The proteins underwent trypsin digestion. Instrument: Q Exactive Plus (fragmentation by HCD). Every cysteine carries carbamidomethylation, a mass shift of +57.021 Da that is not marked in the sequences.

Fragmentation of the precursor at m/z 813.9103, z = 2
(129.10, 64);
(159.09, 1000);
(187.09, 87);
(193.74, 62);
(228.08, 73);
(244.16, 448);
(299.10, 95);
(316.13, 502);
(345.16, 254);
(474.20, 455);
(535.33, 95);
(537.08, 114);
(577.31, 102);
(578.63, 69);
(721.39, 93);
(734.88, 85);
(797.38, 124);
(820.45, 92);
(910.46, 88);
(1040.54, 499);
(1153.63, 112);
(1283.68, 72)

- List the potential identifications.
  {"SAWEIGYVADKYPK": "firm"}

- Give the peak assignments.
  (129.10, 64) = y1-H2O;
(159.09, 1000) = W immonium;
(187.09, 87) = none;
(193.74, 62) = none;
(228.08, 73) = none;
(244.16, 448) = y2;
(299.10, 95) = none;
(316.13, 502) = WE internal;
(345.16, 254) = b3;
(474.20, 455) = b4;
(535.33, 95) = y4;
(537.08, 114) = none;
(577.31, 102) = y10^2;
(578.63, 69) = none;
(721.39, 93) = y6;
(734.88, 85) = y12^2;
(797.38, 124) = none;
(820.45, 92) = y7;
(910.46, 88) = none;
(1040.54, 499) = y9;
(1153.63, 112) = y10;
(1283.68, 72) = none

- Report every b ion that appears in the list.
  b3 and b4.

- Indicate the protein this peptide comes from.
  Peptide chain release factor 3 (prfC, A0A0H3C769), residues 511 to 524.